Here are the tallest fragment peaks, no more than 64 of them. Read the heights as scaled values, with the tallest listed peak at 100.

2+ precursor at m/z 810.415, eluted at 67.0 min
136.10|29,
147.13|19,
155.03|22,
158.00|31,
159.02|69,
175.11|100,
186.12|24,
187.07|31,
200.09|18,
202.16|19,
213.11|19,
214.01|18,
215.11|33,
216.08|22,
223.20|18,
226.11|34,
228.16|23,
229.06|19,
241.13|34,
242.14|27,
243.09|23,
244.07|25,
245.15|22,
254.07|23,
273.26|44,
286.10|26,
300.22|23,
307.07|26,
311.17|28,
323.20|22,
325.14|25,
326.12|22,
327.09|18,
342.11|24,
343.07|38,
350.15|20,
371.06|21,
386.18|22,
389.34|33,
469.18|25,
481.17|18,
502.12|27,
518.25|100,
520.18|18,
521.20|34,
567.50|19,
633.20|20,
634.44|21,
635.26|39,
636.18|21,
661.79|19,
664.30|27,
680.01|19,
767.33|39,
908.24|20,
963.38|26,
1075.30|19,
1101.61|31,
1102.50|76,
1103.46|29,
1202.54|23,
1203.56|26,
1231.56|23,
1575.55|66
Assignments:
- y(1) +R, 175.11
- y(3) +LT, 389.34
- y(4) +E, 518.25
- y(5) +D, 633.20
- b(2) +TG, 159.02
- b(5) +ELT, 502.12
- b(10), 1102.50
- b(11) +E, 1231.56
- y(10)-NH3, 1202.54
- a(11), 1203.56
- b(10) M+1, 1103.46
Suggested sequence: TGELTRTEVDELTR
Confidence: strong, 90%
Competing matches: none
Mods: none
Monoisotopic mass: 1618.8162 Da
Explained intensity: 28%
Cleavages seen: 6 of 13
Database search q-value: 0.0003
Protein match: Uncharacterized protein YbeL (ybeL, P0AAU1)
Species: Escherichia coli
Measured neutral mass: 1618.815 Da
Order taken from the database: T1-G2, E3-T5, R6-V9, L12-T13

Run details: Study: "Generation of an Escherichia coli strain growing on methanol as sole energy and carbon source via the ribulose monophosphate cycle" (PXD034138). Species of origin: Escherichia coli. The sample: material: cells. Protein cleavage by trypsin. The spectra were recorded on Orbitrap Fusion Lumos. Fragment m/z values are accurate only to about 0.5.